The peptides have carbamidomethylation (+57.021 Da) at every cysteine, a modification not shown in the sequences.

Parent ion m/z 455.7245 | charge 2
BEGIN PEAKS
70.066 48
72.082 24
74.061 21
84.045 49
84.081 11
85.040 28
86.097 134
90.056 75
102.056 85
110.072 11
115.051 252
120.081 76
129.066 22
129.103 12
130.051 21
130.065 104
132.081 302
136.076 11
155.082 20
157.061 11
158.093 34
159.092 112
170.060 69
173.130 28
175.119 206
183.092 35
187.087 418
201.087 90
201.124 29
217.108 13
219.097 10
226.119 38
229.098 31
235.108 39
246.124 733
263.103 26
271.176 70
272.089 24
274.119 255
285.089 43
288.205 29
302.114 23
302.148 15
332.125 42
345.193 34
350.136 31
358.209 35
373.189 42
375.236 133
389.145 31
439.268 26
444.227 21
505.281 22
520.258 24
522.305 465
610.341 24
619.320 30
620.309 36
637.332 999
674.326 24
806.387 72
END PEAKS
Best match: SWDFSLR
P(correct): 0.99
Modified residues: none | Precursor mass error: -0.0 ppm | Intensity explained: 64% | Bond coverage: 5 of 6 | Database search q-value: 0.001 | Neutral mass: 909.434 Da | Termini: one end was not made by the enzyme
Annotation: imm(L/I) 86.097, imm(F) 120.081, y1-NH3 158.093, imm(W) 159.092, internal SL-CO 173.130, y1 175.119, internal SL 201.124, internal FS 235.108, a2 246.124, internal DF 263.103, y2-NH3 271.176, b2 274.119, y2 288.205, internal WD 302.114, internal DFS-H2O 332.125, internal DFS 350.136, y3-NH3 358.209, y3 375.236, b3 389.145, y4-NH3 505.281, y4 522.305, y5-H2O 619.320, y5-NH3 620.309, y5 637.332, y6-NH3 806.387

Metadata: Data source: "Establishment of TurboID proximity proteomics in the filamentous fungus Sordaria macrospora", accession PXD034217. Organism of origin: Sordaria macrospora. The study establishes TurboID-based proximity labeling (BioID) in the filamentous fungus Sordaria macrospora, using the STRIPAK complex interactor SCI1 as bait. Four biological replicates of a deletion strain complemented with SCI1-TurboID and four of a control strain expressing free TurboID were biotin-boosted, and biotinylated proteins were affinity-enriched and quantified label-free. The peptides come from proteins digested with trypsin. Acquisition instrument: Q Exactive HF. Fragment m/z values are singly charged equivalents where a charge could be assigned, and as recorded otherwise.